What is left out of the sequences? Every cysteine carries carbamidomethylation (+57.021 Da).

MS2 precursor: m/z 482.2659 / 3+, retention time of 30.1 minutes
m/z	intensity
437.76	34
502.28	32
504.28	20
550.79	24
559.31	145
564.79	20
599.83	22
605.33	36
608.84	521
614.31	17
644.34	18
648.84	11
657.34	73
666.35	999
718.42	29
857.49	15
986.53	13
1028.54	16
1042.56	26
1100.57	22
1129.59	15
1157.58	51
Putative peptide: IDVNERITSLER
ID confidence: 99%
Modifications: none
Molecular formula: C60H105N19O22
Calculated mass: 1443.7682 Da
Error: +5.3 ppm
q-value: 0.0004
Neutral mass: 1443.776 Da
Order not fixed by the main ion series: L10-R12
What each peak is: y7++ = 437.76; y8++ = 502.28; y4 = 504.28; y9-NH3++ = 550.79; y9++ = 559.31; y10-H2O++ = 599.83; y5 = 605.33; y10++ = 608.84; y11-H2O++ = 657.34; y11++ = 666.35; y6 = 718.42; y7-NH3 = 857.49; y8-NH3 = 986.53; b9 = 1028.54; y9-NH3 = 1100.57

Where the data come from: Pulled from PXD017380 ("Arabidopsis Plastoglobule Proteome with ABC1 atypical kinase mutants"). The sample originates from Arabidopsis thaliana. Conditions of this sample: strain: Col-0; time: 2.5 weeks growth; medium: soil, 16 hour photoperiod. Protease: trypsin. The mass spectrometer used for acquisition was Q Exactive.